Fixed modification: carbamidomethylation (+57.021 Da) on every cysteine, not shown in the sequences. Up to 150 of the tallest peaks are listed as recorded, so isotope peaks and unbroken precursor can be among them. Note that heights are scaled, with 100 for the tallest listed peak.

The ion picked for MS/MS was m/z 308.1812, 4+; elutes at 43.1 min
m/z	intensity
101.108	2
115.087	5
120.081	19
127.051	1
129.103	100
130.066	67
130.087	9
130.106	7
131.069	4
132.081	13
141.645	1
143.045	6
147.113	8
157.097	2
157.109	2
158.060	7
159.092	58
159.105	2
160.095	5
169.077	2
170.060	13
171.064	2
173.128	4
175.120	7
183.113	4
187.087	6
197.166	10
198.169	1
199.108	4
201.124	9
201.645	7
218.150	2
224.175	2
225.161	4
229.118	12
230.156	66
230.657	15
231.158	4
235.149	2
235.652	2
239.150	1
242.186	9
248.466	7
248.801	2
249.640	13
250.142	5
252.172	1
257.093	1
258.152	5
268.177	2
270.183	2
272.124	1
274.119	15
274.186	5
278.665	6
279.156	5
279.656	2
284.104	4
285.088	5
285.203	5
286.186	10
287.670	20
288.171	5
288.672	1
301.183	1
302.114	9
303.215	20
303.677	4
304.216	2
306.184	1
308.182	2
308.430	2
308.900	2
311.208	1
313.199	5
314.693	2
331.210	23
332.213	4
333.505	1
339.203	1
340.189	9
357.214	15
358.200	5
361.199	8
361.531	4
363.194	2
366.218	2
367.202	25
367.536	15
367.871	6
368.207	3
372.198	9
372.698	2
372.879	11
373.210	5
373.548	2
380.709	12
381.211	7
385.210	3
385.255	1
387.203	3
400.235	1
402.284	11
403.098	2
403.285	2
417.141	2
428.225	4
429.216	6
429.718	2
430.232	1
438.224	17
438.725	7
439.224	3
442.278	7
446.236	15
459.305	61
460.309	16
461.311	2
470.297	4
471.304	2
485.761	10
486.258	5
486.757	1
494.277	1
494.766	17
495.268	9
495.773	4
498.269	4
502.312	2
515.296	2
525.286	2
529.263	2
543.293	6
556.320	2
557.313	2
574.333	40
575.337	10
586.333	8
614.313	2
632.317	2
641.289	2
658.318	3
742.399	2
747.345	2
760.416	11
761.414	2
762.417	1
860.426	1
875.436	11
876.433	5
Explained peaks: 147.113 y1 +K | 303.215 y2 +R | 402.284 y3 +V | 201.645 y3^2 | 459.305 y4 +G | 230.156 y4^2 | 574.333 y5 +D | 287.670 y5^2 | 760.416 y6 +W | 380.709 y6^2 | 875.436 y7 +D | 438.224 y7^2 | 494.766 y8^2 +L | 372.879 y9^3 +K | 242.186 b2 +LK | 470.297 b4 +LD | 235.652 b4^2 | 129.103 y1-18 | 130.087 y1-17 | 285.203 y2-18 | 286.186 y2-17 | 385.255 y3-17 | 442.278 y4-17 | 556.320 y5-18 | 278.665 y5-18^2 | 279.156 y5-17^2 | 742.399 y6-18 | 372.198 y6-17^2 | 429.216 y7-18^2 | 485.761 y8-18^2 | 224.175 b2-18 | 225.161 b2-17 | 303.677 precursor-18^4 | 308.182 precursor^4 | 157.097 int(GV) | 201.124 int(LD-28) | 229.118 int(LD) | 272.124 int(DGV) | 274.119 int(DW-28) | 302.114 int(DW) | 313.199 int(GVR) | 357.214 int(KLD) | 417.141 int(DWD) | 428.225 int(DGVR) | 543.293 int(KLDW) | 101.108 immonium K | 159.092 immonium W | 130.106 y1-18+i | 160.095 immonium W+i | 230.657 y4^2+i | 231.158 y4^2+2i | 279.656 y5-17^2+i | 288.171 y5^2+i | 288.672 y5^2+2i | 304.216 y2+i | 308.430 precursor^4+i | 372.698 y6-17^2+i | 373.210 y9^3+i | 373.548 y9^3+2i | 381.211 y6^2+i | 403.285 y3+i | 429.718 y7-18^2+i | 438.725 y7^2+i | 439.224 y7^2+2i | 460.309 y4+i | 461.311 y4+2i | 471.304 b4+i | 486.258 y8-18^2+i | 486.757 y8-18^2+2i | 495.268 y8^2+i | 495.773 y8^2+2i | 575.337 y5+i | 761.414 y6+i | 762.417 y6+2i | 876.433 y7+i
Candidate: LKLDWDGVRK
Confidence: 0.99
Modified residues: none
Formula: C56H92N16O15
Share of listed intensity explained: 66%
Cleavages seen: 9 of 9
Source protein: Lysophosphatidylcholine acyltransferase 2 (LPCAT2, Q7L5N7)
Precursor neutral mass: 1228.696 Da

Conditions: The biological material was derived from Homo sapiens. Sample details: extract: whole proteome; method: triplex SILAC (light/medium/heavy), basic reversed-phase fractionation, Q Exactive; silac mix: light DMSO, medium lenalidomide 1 uM, heavy lenalidomide 10 uM; fraction: 12. enzyme=trypsin. Fragmentation = HCD.